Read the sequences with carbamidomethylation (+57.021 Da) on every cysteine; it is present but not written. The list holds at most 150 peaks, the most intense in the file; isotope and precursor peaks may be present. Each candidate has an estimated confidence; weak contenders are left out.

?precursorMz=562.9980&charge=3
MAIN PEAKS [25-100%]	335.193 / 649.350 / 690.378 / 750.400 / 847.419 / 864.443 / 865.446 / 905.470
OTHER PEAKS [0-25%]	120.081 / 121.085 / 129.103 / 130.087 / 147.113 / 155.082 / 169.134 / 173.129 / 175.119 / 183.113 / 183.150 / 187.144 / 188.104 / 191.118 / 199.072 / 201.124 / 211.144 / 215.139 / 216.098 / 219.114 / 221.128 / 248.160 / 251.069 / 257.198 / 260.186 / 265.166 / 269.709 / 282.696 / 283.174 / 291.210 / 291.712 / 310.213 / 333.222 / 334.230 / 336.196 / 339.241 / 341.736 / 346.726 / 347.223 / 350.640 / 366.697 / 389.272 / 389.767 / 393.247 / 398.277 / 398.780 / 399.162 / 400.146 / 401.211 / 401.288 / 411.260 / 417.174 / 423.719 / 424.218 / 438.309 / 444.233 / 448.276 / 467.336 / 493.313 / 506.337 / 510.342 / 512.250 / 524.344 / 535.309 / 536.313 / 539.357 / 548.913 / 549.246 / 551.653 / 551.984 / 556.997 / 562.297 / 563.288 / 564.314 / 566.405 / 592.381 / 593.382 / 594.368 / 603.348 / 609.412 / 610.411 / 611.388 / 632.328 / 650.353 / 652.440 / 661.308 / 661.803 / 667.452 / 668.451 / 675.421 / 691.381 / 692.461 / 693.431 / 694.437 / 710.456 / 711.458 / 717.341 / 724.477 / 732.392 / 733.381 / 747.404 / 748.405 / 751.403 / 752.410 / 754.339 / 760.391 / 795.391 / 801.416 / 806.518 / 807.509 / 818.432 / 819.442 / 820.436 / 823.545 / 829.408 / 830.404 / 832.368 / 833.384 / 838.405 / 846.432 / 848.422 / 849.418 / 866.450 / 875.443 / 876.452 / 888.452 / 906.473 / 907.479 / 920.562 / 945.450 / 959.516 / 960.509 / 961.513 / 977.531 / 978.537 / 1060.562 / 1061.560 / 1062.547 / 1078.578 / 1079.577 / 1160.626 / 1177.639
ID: (+43.01)-KKPIVTINTNSISTK (99%)
PTMs: carbamylation on the N-terminus
Molecular formula: C73H131N21O24
Theoretical neutral mass: 1685.9676 Da
Error: +2.7 ppm
Backbone bonds with an ion: 11 of 14
Protein match: Zinc finger MYM-type protein 4 (ZMYM4, Q5VZL5)
Position in protein: 429-443
Species: Homo sapiens
Measured neutral mass: 1685.972 Da
Residues the ladder does not order: K1-I4
Marked peaks: y1-H2O at 129.103 | y1-NH3 at 130.087 | y1 at 147.113 | internal-VT-CO at 173.129 | internal-VT-H2O at 183.113 | internal-PI-CO at 183.150 | internal-TI-CO at 187.144 | internal-NT-CO at 188.104 | internal-VT at 201.124 | internal-PI at 211.144 | internal-TI at 215.139 | internal-NT at 216.098 | y2 at 248.160 | b2-NH3 at 283.174 | internal-PIV at 310.213 | y3 at 335.193 | y3 iso1 at 336.196 | internal-KPI at 339.241 | b6-H2O 2+ at 346.726 | b6-NH3 2+ at 347.223 | y7-H2O 2+ at 366.697 | internal-PIVT at 411.260 | internal-NTNS at 417.174 | y8-H2O 2+ at 423.719 | y8-NH3 2+ at 424.218 | internal-KPIV at 438.309 | y4 at 448.276 | b4-NH3 at 493.313 | b4 at 510.342 | internal-PIVTI at 524.344 | y5 at 535.309 | y5 iso1 at 536.313 | p-H2O 3+ at 556.997 | b5-NH3 at 592.381 | b5-NH3 iso1 at 593.382 | b5 at 609.412 | b5 iso1 at 610.411 | y6-NH3 at 632.328 | y6 at 649.350 | y6 iso1 at 650.353 | b6-NH3 at 693.431 | b6-NH3 iso1 at 694.437 | b6 at 710.456 | b6 iso1 at 711.458 | y7-H2O at 732.392 | y7-NH3 at 733.381 | y7 at 750.400 | y7 iso1 at 751.403 | y7 iso2 at 752.410 | b7-NH3 at 806.518 | b7 at 823.545 | y8-H2O at 846.432 | y8-NH3 at 847.419 | y8-NH3 iso1 at 848.422 | y8-NH3 iso2 at 849.418 | y8 at 864.443 | y8 iso1 at 865.446 | y8 iso2 at 866.450 | b8-NH3 at 920.562 | y9-H2O at 959.516 | y9-NH3 at 960.509 | y9-NH3 iso1 at 961.513 | y9 at 977.531 | y9 iso1 at 978.537 | y10-H2O at 1060.562 | y10-NH3 at 1061.560 | y10 at 1078.578 | y10 iso1 at 1079.577 | y11-NH3 at 1160.626 | y11 at 1177.639

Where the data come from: Derived from Homo sapiens. Experimental condition: strain: U2OS; treatment: hydroxyurea; time: 2 h; extract: His10-SUMO-2 conjugate purification (denaturing). The digesting enzyme was trypsin. MS2 fragmentation method: HCD.